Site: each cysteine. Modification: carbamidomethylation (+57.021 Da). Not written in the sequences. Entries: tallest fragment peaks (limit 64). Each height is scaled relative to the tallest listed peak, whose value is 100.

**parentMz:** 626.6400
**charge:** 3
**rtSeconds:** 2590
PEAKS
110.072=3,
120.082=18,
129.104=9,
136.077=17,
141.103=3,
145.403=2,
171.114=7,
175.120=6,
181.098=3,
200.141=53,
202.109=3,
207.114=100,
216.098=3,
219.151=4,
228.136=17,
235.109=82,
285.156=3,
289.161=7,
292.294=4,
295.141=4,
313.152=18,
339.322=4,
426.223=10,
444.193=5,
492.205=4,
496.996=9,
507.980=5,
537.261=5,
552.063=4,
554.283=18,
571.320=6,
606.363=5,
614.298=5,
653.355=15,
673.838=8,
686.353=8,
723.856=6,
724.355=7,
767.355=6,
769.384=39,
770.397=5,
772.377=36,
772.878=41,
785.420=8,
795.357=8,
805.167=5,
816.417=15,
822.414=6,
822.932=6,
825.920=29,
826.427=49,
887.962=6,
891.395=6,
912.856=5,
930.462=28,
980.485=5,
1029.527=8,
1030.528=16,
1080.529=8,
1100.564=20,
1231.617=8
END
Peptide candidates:
1) SFVPTN[Deamidated]MAVNYVQHNR, firm, 98%
Molecular formula: C82H124N24O25S; Protein match: Splicing factor C9orf78 (C9orf78, Q9NZ63); Protein positions: 211-226; Protein's organism: Homo sapiens; Neutral mass: 1876.898 Da; Order not shown by the fragments: S1-F2, T5-N6
Identified fragments: immonium H at 110.072; immonium F at 120.082; immonium Y at 136.077; int. AV at 171.114; y1 at 175.120; int. VQ-CO at 200.141; a2 at 207.114; int. VQ at 228.136; b2 at 235.109; int. AVN at 285.156; y2 at 289.161; y3 at 426.223; y4-NH3 at 537.261; y4 at 554.283; y5 at 653.355; y12^2+ at 724.355; y13^2+ at 772.878; y6 at 816.417; y14^2+ at 822.414; y7 at 930.462; y8 at 1029.527; y9 at 1100.564; y10 at 1231.617

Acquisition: The sample was obtained from Homo sapiens. Peptide fragmentation: HCD.